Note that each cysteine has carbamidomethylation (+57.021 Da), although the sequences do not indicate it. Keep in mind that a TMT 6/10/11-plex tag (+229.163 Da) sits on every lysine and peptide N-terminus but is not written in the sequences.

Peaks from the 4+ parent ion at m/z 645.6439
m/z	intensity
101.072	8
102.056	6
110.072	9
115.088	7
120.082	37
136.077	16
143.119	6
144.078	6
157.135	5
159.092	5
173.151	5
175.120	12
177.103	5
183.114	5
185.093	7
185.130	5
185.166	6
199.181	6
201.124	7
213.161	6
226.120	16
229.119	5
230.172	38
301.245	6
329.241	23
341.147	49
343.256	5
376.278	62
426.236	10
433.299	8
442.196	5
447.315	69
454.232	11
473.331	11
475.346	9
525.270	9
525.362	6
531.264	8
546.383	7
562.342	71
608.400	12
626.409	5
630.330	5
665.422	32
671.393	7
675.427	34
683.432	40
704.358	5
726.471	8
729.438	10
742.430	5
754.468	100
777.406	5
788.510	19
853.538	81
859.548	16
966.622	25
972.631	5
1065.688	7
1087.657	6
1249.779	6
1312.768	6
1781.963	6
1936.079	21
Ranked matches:
  VPVTGAVIVTTPQDIALLDAK (very strong, 99%)
PTMs: only the fixed ones | Elemental formula: C112[13C]8H205N25[15N]2O34 | Precursor mass error: +4.4 ppm | Intensity explained: 78% | Bond coverage: 17 of 20 | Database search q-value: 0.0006 | Protein: Iron-sulfur cluster carrier protein (mrp, Q0K7K2) | Position in protein: 228-248 | Neutral mass: 2578.546 Da
Identified fragments: y1 at 376.278; y2 at 447.315; y3 at 562.342; y4 at 675.427; y5 at 788.510; y6 at 859.548; y7 at 972.631; y8 at 1087.657; y10 at 1312.768; b1 at 329.241; b3 at 525.362; b4 at 626.409; b5 at 683.432; b6 at 754.468; b7 at 853.538; b8 at 966.622; b9 at 1065.688; b4-H2O at 608.400; b5-H2O at 665.422; b11-H2O at 1249.779; a1 at 301.245; a6 at 726.471; int. IA-CO at 157.135; int. VT-H2O at 183.114; int. IA at 185.130; int. VI-CO at 185.166; int. VT at 201.124; int. VI at 213.161; int. PQ at 226.120; int. DI at 229.119; int. PQD at 341.147; int. PVTGA at 426.236; int. TPQD at 442.196; int. PQDI at 454.232; int. PQDIA at 525.270; Q immonium at 101.072; tag ion at 230.172

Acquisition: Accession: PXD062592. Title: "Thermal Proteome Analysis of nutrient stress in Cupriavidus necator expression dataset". The specimen is from Cupriavidus necator H16. The study examines how Cupriavidus necator H16 responds to nitrogen limitation, which induces PHA bioplastic production. Cells were grown 48 h in minimal gluconate medium with full or limited ammonium. They were compared by expression proteomics and by TMT-labelled thermal proteome profiling of intact cells across a heat gradient. Sample conditions: strain: H16; material: cells. Protein digestion was performed with trypsin. Acquired on Q Exactive. Processing: isotope clusters collapsed and converted to charge 1; other peaks left as measured.